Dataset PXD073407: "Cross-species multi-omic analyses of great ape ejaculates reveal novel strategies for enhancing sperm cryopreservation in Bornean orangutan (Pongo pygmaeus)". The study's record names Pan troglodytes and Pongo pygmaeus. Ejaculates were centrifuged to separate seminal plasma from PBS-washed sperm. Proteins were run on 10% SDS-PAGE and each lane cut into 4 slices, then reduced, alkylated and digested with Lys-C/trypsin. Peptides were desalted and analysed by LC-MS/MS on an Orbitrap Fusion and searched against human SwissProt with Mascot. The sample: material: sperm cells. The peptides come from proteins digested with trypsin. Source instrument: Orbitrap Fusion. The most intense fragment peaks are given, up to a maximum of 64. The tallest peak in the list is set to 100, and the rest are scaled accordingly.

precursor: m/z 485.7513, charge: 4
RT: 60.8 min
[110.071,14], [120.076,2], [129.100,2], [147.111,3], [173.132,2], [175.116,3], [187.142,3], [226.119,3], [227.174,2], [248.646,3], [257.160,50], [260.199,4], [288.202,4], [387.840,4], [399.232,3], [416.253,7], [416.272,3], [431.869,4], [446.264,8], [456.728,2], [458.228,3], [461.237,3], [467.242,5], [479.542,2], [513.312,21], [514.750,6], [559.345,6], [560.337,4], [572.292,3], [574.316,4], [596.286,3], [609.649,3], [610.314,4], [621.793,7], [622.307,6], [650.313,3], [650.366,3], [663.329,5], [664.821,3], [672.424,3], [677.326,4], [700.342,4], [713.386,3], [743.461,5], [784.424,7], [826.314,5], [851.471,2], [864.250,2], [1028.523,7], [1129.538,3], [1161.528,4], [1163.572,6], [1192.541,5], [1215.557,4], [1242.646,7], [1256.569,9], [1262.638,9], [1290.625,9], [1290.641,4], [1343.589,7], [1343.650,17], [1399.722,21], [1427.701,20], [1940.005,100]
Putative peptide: LLNNLPLPDYVHPQLR and a calcium ion in place of two protons (+37.947 Da), position not fixed by the fragments
Match probability: 90%
Peak assignments:
| m/z | ion |
|---|---|
| 175.116 | y1 |
| 288.202 | y2 |
| 416.253 | y3 |
| 513.312 | y4 |
| 257.160 | y4++ |
| 650.366 | y5 |
| 458.228 | y11+++ |
| 609.649 | y15+++ |
| 227.174 | b2 |
| 1028.523 | b9 |
| 1290.641 | b11 |
| 1427.701 | b12 |
| 399.232 | y3-NH3 |
| 248.646 | y4-NH3++ |
| 1262.638 | a11 |
| 1940.005 | parent |
| 110.071 | imm. H |